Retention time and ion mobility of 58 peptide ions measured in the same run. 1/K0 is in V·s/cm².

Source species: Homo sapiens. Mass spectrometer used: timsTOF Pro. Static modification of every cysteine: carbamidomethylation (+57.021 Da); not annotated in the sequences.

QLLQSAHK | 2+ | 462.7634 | 8.2 min | 0.824
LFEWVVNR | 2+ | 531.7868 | 67.0 min | 0.861
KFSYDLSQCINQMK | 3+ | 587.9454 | 56.7 min | 0.819
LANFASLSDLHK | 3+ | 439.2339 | 51.6 min | 0.772
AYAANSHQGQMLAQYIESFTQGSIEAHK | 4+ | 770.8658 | 81.1 min | 0.972
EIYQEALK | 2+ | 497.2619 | 35.9 min | 0.863
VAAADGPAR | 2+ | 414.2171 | 23.6 min | 0.776
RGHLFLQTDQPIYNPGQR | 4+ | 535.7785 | 47.9 min | 0.850
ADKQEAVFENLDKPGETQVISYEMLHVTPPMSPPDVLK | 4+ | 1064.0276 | 89.3 min | 1.027
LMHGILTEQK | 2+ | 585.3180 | 32.5 min | 0.909
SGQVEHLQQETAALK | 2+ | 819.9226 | 36.1 min | 1.122
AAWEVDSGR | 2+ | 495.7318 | 31.5 min | 0.810
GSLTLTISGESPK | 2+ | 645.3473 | 67.5 min | 0.943
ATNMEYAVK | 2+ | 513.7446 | 27.2 min | 0.830
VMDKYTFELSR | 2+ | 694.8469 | 47.1 min | 0.987
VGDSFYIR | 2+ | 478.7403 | 43.3 min | 0.831
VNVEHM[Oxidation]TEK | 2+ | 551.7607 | 3.1 min | 0.837
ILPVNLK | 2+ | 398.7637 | 42.2 min | 0.771
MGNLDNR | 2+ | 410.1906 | 13.4 min | 0.760
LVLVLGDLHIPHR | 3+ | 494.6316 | 68.3 min | 0.801
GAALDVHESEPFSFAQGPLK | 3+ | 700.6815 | 68.1 min | 0.892
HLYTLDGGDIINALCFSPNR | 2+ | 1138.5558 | 85.5 min | 1.239
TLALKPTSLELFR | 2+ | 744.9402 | 69.4 min | 1.038
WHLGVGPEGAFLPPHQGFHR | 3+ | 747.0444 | 64.6 min | 0.853
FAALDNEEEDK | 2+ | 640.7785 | 26.8 min | 0.932
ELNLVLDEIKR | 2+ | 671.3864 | 60.3 min | 1.005
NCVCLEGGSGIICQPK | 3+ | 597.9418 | 50.3 min | 0.916
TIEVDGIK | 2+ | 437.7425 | 37.2 min | 0.792
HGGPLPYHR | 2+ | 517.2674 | 14.2 min | 0.859
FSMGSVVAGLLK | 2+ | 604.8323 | 86.9 min | 0.925
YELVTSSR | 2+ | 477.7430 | 29.8 min | 0.837
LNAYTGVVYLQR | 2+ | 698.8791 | 57.0 min | 0.985
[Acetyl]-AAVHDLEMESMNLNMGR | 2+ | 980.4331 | 78.2 min | 1.169
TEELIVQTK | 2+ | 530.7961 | 34.9 min | 0.866
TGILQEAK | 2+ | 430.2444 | 27.0 min | 0.800
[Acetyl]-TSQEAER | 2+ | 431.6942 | 8.5 min | 0.769
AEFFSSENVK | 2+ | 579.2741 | 41.4 min | 0.915
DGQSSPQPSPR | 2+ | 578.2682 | 15.4 min | 0.870
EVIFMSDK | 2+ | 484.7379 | 44.5 min | 0.817
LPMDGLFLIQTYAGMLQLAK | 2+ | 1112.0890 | 111.9 min | 1.268
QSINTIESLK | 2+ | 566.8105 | 41.6 min | 0.880
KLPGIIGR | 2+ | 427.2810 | 33.2 min | 0.802
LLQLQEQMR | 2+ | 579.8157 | 46.4 min | 0.905
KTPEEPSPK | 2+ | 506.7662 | 4.0 min | 0.849
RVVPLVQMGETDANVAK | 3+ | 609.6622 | 50.4 min | 0.941
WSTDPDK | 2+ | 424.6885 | 20.6 min | 0.760
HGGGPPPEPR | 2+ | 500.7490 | 3.8 min | 0.805
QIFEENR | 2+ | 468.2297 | 25.6 min | 0.812
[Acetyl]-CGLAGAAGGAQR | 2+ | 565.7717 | 27.2 min | 0.862
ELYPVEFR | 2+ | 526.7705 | 56.1 min | 0.880
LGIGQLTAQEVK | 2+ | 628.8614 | 53.6 min | 0.970
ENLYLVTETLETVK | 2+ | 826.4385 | 81.4 min | 1.107
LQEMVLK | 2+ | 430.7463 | 37.6 min | 0.817
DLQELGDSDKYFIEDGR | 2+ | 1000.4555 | 64.1 min | 1.158
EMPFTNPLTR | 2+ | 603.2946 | 61.5 min | 0.907
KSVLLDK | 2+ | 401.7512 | 15.0 min | 0.761
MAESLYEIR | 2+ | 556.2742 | 48.0 min | 0.887
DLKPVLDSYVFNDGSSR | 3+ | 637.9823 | 68.6 min | 0.854